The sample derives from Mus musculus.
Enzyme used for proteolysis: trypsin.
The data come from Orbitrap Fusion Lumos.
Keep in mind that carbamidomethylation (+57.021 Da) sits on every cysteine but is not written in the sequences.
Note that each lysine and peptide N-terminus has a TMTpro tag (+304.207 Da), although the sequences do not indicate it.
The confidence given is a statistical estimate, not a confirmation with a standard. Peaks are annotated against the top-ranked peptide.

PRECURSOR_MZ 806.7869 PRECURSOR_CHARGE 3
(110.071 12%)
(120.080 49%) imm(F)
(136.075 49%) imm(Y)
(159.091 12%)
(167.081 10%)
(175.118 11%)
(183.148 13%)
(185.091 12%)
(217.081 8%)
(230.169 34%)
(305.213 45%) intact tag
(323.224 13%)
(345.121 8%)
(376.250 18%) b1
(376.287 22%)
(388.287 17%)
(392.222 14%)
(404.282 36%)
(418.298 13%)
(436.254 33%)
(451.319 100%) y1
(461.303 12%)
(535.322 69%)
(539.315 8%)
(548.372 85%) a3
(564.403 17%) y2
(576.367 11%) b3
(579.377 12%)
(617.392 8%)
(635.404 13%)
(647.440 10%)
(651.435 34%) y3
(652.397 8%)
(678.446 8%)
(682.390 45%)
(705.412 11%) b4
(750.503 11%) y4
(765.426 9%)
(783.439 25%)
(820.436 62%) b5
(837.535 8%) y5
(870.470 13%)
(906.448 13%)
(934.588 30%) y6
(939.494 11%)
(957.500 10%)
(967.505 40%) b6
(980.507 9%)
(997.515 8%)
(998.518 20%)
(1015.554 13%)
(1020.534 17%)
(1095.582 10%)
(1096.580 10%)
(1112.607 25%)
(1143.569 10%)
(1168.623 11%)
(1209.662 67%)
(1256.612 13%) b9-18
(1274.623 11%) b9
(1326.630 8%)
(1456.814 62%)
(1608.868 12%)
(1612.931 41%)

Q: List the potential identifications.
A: ASLEDFYGSPIPSVSLK
Estimated confidence: very strong, 99%
Apparently also in the isolation window: AYLESEVAISEELVQK (3+), giving b2 539.315, y2 579.377, b3 652.397, y3 678.446, b6 997.515, b7 1096.580